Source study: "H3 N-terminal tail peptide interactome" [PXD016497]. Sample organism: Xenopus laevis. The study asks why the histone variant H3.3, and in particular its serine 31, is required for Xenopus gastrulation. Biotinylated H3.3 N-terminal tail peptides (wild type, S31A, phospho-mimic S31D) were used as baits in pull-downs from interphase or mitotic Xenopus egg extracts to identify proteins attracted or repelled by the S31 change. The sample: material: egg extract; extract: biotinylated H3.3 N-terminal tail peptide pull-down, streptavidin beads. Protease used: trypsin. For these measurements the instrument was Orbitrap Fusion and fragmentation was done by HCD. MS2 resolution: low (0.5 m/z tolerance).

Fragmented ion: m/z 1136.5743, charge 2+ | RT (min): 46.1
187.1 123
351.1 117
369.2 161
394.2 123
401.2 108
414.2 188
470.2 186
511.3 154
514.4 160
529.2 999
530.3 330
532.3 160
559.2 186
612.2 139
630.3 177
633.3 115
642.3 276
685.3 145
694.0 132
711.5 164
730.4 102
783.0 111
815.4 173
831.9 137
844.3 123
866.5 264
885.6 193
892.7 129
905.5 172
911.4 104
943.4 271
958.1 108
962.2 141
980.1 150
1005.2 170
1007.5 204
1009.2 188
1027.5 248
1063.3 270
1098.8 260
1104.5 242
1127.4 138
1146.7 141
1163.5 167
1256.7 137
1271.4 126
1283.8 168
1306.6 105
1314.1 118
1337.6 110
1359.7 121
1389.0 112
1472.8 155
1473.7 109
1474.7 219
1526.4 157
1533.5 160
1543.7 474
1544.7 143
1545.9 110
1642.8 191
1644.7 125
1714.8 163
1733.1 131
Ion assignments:
y4+ 529.2
y5+ +L 642.3
y8+ +ETA 943.4
y13+ 1472.8
y14+ +A 1543.7
y15+ +V 1642.8
b6+ 559.2
b7+ +A 630.3
y3-H2O+ 414.2
y4-H2O+ 511.3
b4-H2O+ 369.2
b5-H2O+ 470.2
b7-H2O+ 612.2
p-H2O++ 1127.4
y4+ isotope 530.3
y13+ isotope 1473.7
y14+ isotope 1544.7
Call: TPTSTAAVANSTQVETALPQER
How sure: very likely, 90%
Chemical formula: C94H158N28O37 | Error: -0.1 ppm | Explained intensity: 37% | Bond coverage: 7 of 21 | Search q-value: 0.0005 | Precursor neutral mass: 2271.134 Da | Residues the ladder does not order: T1-A6, N10-V14, E15-A17, P19-R22